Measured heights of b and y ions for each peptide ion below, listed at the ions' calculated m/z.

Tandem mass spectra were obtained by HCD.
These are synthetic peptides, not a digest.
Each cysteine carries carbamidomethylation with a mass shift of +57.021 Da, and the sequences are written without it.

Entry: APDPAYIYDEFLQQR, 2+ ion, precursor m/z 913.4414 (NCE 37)
169.097 999 b2
175.119 275 y1
284.124 791 b3
303.178 140 y2
381.177 352 b4
431.236 166 y3
452.214 170 b5
544.320 132 y4
615.277 101 b6
691.389 351 y5
728.361 19 b7
820.431 817 y6
935.458 381 y7
1006.452 5 b9
1098.521 977 y8
1211.605 645 y9
1374.669 402 y10
1445.706 164 y11
1542.759 281 y12
1657.786 57 y13

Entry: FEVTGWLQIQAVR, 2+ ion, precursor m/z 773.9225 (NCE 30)
175.119 146 y1
274.187 82 y2
277.118 999 b2
345.224 160 y3
376.187 163 b3
473.283 181 y4
477.234 68 b4
534.256 48 b5
586.367 220 y5
714.426 463 y6
720.335 42 b6
827.510 611 y7
833.419 40 b7
1013.589 261 y8
1070.611 619 y9
1171.658 623 y10
1270.727 194 y11

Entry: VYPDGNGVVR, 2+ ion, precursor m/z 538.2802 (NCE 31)
175.119 32 y1
263.139 83 b2
274.187 17 y2
358.688 1 y7^2+
373.256 9 y3
407.214 999 y8^2+
430.277 42 y4
488.746 59 y9^2+
544.320 19 y5
601.342 241 y6
716.369 216 y7
813.421 642 y8
976.485 6 y9

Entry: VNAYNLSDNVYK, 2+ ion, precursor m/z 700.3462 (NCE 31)
147.113 131 y1
214.119 999 b2
285.156 592 b3
310.176 317 y2
409.245 59 y3
448.219 27 b4
523.287 228 y4
558.272 15 y9^2+
562.262 24 b5
593.791 7 y10^2+
638.314 189 y5
675.346 35 b6
725.346 635 y6
838.430 351 y7
877.405 44 b8
952.473 659 y8
991.448 10 b9
1090.516 12 b10
1115.537 443 y9
1186.574 451 y10
1300.617 101 y11

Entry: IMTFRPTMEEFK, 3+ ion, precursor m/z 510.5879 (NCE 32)
147.113 242 y1
245.132 83 b2
294.181 385 y2
423.224 41 y3
424.228 16 b7^2+
493.248 30 b4
519.258 27 y8^2+
552.266 22 y4
592.792 95 y9^2+
643.316 999 y10^2+
683.307 16 y5
708.836 692 y11^2+
881.407 81 y7

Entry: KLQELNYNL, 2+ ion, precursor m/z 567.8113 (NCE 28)
132.102 249 y1
242.186 91 b2
246.145 343 y2
363.711 61 b6^2+
370.245 261 b3
409.208 78 y3
445.243 110 b7^2+
499.287 250 b4
523.251 17 y4
612.372 430 b5
726.414 999 b6
889.478 727 b7
1003.521 394 b8

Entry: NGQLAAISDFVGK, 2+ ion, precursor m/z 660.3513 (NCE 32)
147.113 30 y1
172.072 165 b2
204.134 283 y2
300.130 999 b3
303.203 177 y3
383.211 6 y7^2+
413.214 195 b4
450.271 207 y4
484.251 52 b5
555.289 49 b6
565.298 113 y5
574.819 4 y11^2+
652.330 475 y6
668.373 11 b7
755.405 4 b8
765.414 374 y7
836.451 623 y8
907.488 855 y9
1017.500 5 b10
1020.572 468 y10
1148.631 19 y11
1205.652 5 y12

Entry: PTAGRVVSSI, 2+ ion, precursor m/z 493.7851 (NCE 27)
132.102 134 y1
199.108 245 b2
219.134 196 y2
270.145 45 b3
291.672 18 b6^2+
306.166 63 y3
341.206 99 b7^2+
384.722 114 b8^2+
428.238 148 b9^2+
445.259 19 y9^2+
582.336 54 b6
660.404 18 y6
681.404 213 b7
717.425 190 y7
768.436 150 b8
788.462 999 y8
855.468 182 b9
889.510 901 y9

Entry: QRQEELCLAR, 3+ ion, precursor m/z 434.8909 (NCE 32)
175.119 254 y1
180.124 12 y3^2+
207.116 8 b3^2+
246.156 381 y2
260.139 37 y4^2+
271.638 29 b4^2+
285.167 66 b2
316.681 15 y5^2+
336.159 52 b5^2+
359.240 490 y3
413.226 54 b3
519.271 999 y4
542.268 211 b4
587.803 40 y9^2+
632.355 300 y5
671.311 519 b5
761.397 49 y6
784.395 91 b6
944.425 9 b7

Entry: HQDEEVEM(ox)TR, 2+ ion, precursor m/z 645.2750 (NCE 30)
175.119 273 y1
266.125 892 b2
276.167 47 y2
381.152 173 b3
423.202 63 y3
510.194 68 b4
552.245 198 y4
576.745 126 y9^2+
651.313 189 y5
780.356 161 y6
909.398 295 y7
1024.425 999 y8
1152.484 655 y9

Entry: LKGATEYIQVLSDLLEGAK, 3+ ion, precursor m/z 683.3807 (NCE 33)
147.113 160 y1
275.171 177 y3
382.203 82 b7^2+
404.214 234 y4
517.298 154 y5
600.335 179 b6
630.382 247 y6
745.409 291 y7
763.398 571 b7
832.441 999 y8
876.483 313 b8
945.525 724 y9
1004.541 401 b9
1044.594 302 y10
1103.609 232 b10
1172.652 149 y11